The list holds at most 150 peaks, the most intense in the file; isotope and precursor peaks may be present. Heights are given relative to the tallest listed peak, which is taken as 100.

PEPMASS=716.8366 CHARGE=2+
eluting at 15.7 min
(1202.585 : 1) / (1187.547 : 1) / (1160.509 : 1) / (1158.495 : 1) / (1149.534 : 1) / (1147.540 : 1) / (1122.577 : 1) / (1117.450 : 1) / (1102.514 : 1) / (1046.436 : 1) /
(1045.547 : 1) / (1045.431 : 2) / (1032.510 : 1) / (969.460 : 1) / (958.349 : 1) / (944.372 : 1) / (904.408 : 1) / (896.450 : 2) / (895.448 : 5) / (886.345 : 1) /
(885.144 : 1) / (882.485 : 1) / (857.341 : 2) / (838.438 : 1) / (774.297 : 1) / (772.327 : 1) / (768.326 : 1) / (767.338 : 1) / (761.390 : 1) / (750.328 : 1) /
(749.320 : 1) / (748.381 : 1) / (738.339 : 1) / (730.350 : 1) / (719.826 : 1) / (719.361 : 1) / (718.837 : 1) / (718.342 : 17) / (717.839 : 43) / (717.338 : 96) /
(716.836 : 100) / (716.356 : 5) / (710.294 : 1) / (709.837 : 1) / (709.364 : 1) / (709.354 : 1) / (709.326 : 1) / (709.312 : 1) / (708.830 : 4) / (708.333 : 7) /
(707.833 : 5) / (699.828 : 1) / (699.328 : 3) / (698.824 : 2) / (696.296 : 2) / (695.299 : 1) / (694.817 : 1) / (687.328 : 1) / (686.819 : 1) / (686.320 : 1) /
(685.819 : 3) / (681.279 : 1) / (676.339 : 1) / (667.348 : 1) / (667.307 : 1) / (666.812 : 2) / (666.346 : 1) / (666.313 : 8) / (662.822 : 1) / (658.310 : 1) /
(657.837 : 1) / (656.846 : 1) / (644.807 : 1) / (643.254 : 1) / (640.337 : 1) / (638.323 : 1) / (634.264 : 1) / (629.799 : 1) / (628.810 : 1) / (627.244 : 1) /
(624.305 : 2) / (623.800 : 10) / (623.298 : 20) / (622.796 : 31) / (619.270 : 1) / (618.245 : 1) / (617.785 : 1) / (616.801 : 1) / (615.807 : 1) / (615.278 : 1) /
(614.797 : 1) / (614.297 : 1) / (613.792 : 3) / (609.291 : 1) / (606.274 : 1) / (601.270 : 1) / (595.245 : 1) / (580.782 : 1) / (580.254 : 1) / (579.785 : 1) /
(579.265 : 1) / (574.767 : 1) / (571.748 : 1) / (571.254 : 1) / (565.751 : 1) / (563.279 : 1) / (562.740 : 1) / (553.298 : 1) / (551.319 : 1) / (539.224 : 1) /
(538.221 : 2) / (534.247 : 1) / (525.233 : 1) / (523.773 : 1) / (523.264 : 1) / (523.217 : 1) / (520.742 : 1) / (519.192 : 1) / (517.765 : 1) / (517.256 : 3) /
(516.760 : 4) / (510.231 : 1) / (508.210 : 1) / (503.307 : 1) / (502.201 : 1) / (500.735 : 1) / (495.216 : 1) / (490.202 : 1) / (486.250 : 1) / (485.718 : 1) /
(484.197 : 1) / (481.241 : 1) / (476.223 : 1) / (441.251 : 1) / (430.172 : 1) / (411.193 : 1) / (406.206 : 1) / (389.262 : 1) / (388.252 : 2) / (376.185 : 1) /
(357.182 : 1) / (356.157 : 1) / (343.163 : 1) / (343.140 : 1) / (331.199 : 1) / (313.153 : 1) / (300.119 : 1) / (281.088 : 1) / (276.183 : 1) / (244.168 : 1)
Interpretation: TSPDHGTAYDIAGK (confident, 99%)
Modified residues: none | Theoretical neutral mass: 1431.6630 Da | Bonds covered: 11 of 13
Ion assignments:
  300.119 int. SPD
  388.252 y4
  486.250 y5-17
  510.231 a5
  516.760 y10^2+
  523.217 b10^2+
  538.221 b5
  539.224 b5 iso1
  565.751 y11-17^2+
  595.245 b6
  606.274 b12-18^2+
  613.792 y12-18^2+
  614.297 y12-18^2+ iso1
  614.797 y12-18^2+ iso2
  615.278 b12^2+
  622.796 y12^2+
  623.298 y12^2+ iso1
  623.800 y12^2+ iso2
  624.305 y12^2+ iso3
  666.313 y13^2+
  666.346 y6
  666.812 y13^2+ iso1
  696.296 b7
  707.833 prec-18^2+
  708.333 prec-17^2+
  708.830 prec-17^2+ iso1
  709.326 prec-17^2+ iso2
  716.836 prec^2+
  717.338 prec^2+ iso1
  717.839 prec^2+ iso2
  718.342 prec^2+ iso3
  719.361 y7-18
  749.320 b8-18
  750.328 b8-18 iso1
  767.338 b8
  838.438 y8
  895.448 y9
  896.450 y9 iso1
  1032.510 y10
  1045.431 b10
  1046.436 b10 iso1
  1147.540 y11
  1158.495 b11

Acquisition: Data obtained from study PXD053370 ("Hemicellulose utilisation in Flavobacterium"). The sample originates from Flavobacterium sp. F52. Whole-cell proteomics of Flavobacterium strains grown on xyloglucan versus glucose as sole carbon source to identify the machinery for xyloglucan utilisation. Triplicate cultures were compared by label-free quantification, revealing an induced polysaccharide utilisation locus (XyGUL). The sample: material: whole cells; medium: minimal A medium with glucose. Proteins were proteolysed with trypsin. MS/MS acquired on Orbitrap Fusion.